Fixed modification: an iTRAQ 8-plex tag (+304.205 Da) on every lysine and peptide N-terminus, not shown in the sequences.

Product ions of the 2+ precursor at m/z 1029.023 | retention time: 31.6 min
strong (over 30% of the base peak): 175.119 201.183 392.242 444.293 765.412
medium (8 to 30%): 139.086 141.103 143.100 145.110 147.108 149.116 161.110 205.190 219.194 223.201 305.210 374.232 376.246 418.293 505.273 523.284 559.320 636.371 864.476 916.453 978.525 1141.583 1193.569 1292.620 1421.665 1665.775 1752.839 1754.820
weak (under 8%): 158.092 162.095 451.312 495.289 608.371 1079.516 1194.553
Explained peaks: 158.09 [y1-NH3]; 175.12 [y1]; 305.21 [intact tag]; 392.24 [b1]; 444.29 [y4]; 495.29 [a2]; 505.27 [b2-H2O]; 523.28 [b2]; 559.32 [y5]; 608.37 [a3]; 636.37 [b3]; 765.41 [b4]; 864.48 [b5]; 916.45 [y8]; 978.53 [b6]; 1079.52 [y9]; 1141.58 [b7]; 1193.57 [y10]; 1292.62 [y11]; 1421.67 [y12]; 1665.78 [y14]
Assignment: SMLEVNYPMEN(+0.98)GIVR
Certainty: 99%
Monoisotopic mass: 2056.0276 Da
Backbone bonds with an ion: 10 of 14

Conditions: Material from Acanthochromis polyacanthus was analysed. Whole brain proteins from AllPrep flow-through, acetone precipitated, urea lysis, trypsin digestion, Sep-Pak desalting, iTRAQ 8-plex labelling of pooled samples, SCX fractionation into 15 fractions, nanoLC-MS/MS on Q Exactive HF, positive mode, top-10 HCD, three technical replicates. Recorded for this sample: material: whole brain; time: juvenile, 5 weeks old; extract: protein, tryptic peptides, SCX fractionated; mixed channels: control and elevated CO2 (short-term, long-term, inter-generational) for sensitive and tolerant parental phenotypes. Digestion was done with trypsin. The mass spectrometer used for acquisition was Q Exactive HF.